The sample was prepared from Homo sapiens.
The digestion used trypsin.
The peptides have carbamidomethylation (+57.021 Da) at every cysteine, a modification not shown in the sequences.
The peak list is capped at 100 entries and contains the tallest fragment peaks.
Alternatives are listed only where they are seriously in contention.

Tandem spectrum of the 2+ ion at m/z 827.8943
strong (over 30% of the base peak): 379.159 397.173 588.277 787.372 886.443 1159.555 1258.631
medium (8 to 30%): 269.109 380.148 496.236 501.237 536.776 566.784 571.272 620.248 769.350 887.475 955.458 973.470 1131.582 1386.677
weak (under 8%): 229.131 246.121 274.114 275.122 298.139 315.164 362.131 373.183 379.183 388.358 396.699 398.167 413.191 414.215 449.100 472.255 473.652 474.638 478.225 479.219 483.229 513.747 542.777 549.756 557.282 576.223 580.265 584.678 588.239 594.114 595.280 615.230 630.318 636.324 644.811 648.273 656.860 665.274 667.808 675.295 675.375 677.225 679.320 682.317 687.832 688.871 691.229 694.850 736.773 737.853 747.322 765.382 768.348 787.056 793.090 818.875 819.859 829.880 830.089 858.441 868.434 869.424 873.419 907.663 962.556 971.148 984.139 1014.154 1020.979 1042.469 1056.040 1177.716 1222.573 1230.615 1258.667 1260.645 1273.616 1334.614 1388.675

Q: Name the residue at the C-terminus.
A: Tyrosine [Y].

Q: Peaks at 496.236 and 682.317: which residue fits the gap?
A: The interval measures 186.081 and matches tryptophan (W), residue mass 186.079.

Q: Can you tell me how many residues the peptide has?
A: Residue count: 13.

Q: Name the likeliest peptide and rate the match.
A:
1. TRDDWLVSWVQSY	confident

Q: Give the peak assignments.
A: y2 = 269.109; int(VQS) = 315.164; b3 = 373.183; y3-H2O = 379.159; y3-NH3 = 380.148; y3 = 397.173; int(WVQ) = 414.215; int(VSWV) = 472.255; y4-H2O = 478.225; y4-NH3 = 479.219; y4 = 496.236; b9-H2O²⁺ = 571.272; y5 = 682.317; y6 = 769.350; b6 = 787.372; a7 = 858.441; y7 = 868.434; b7-NH3 = 869.424; b7 = 886.443; b8-H2O = 955.458; b8 = 973.470; b9 = 1159.555; b10 = 1258.631; b11 = 1386.677

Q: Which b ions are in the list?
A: b3, b6, b7, b8, b9, b10 and b11.

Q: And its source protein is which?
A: DNA-dependent protein kinase catalytic subunit (PRKDC, P78527), residues 3268 to 3280.

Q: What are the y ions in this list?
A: y2, y3, y4, y5, y6 and y7.

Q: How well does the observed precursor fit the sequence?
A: The m/z should be 827.8966 in theory, so the error is -2.8 ppm.